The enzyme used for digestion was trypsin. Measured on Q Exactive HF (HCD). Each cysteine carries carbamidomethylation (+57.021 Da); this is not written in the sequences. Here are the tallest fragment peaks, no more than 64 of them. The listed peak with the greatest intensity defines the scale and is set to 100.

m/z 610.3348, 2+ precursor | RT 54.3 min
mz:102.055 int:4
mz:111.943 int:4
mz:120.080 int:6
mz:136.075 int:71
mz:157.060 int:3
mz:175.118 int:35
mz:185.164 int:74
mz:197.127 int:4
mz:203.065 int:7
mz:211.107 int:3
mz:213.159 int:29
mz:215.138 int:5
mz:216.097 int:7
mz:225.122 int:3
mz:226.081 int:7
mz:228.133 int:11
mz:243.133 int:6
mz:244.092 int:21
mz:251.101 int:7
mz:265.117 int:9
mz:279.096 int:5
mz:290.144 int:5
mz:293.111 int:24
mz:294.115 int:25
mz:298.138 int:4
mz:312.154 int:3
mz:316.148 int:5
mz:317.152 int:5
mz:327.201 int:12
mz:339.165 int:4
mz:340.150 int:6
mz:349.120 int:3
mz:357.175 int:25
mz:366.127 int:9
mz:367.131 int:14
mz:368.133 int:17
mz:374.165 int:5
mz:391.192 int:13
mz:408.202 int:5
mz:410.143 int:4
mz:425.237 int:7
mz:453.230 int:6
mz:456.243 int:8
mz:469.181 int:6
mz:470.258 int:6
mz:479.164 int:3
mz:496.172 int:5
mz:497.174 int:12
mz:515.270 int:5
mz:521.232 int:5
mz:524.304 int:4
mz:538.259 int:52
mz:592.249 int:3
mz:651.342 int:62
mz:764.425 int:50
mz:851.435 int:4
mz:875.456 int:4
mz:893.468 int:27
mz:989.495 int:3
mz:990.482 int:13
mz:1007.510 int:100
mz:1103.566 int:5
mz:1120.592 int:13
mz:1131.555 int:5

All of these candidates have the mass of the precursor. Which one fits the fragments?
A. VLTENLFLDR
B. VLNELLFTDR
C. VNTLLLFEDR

B

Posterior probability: 99%
Peaks accounted for: 102.055 imm(E); 120.080 imm(F); 175.118 y1; 185.164 a2; 213.159 b2; 215.138 int(EL-CO); 216.097 int(NE-CO); 225.122 int(EL-H2O); 226.081 int(NE-H2O); 228.133 int(LN); 243.133 int(EL); 244.092 int(NE); 290.144 y2; 327.201 b3; 339.165 int(LNE-H2O); 357.175 int(LNE); 374.165 y3-NH3; 391.192 y3; 456.243 b4; 470.258 int(LNEL); 521.232 y4-NH3; 538.259 y4; 651.342 y5; 764.425 y6; 875.456 y7-H2O; 893.468 y7; 989.495 y8-H2O; 990.482 y8-NH3; 1007.510 y8; 1103.566 y9-NH3; 1120.592 y9